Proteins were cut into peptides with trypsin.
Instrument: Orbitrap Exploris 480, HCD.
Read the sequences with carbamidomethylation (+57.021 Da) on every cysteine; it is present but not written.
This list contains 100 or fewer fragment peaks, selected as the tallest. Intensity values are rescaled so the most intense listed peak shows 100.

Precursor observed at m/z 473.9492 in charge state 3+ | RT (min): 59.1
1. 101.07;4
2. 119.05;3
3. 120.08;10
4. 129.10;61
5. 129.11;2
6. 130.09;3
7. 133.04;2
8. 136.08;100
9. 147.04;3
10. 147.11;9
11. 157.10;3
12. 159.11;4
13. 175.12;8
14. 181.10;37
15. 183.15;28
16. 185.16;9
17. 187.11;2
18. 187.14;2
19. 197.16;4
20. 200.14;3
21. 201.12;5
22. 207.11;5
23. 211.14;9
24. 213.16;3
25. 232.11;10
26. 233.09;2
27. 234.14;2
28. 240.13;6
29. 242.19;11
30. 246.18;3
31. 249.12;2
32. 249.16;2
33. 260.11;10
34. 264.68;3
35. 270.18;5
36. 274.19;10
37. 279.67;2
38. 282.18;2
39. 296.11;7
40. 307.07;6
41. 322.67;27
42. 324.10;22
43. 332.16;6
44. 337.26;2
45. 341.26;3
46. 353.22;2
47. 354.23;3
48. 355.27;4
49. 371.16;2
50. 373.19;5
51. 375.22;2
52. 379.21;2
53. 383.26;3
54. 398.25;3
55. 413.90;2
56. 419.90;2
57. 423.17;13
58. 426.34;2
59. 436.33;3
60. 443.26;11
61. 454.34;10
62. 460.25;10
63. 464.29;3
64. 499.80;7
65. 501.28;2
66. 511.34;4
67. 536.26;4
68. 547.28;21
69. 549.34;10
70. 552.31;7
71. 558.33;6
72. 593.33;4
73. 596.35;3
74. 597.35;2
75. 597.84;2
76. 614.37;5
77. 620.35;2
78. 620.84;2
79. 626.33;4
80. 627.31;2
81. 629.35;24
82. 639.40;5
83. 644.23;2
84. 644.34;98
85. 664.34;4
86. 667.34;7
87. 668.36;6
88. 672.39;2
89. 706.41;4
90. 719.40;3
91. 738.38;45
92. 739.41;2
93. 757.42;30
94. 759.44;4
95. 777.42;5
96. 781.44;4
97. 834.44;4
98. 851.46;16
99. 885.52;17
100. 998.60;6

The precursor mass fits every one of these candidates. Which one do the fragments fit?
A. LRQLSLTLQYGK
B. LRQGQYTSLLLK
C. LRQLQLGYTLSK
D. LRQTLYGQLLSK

C, i.e. LRQLQLGYTLSK.

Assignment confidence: 98%
Fragment matches: 147.11 y1+; 234.14 y2+; 668.36 y6+; 781.44 y7+; 398.25 b3+; 511.34 b4+; 639.40 b5+; 129.10 y1-H2O+; 130.09 y1-NH3+; 593.33 y5-H2O+; 101.07 immonium Q; 129.11 immonium R; 136.08 immonium Y
Apparently also in the isolation window: YCVIKLPSGEVR, 3+, precursor 474.26. Ions: 175.12 y1+; 274.19 y2+; 324.10 b2+; 423.17 b3+; 460.25 y4+; 536.26 b4+; 547.28 y5+; 644.34 y6+; 757.42 y7+; 885.52 y8+; 998.60 y9+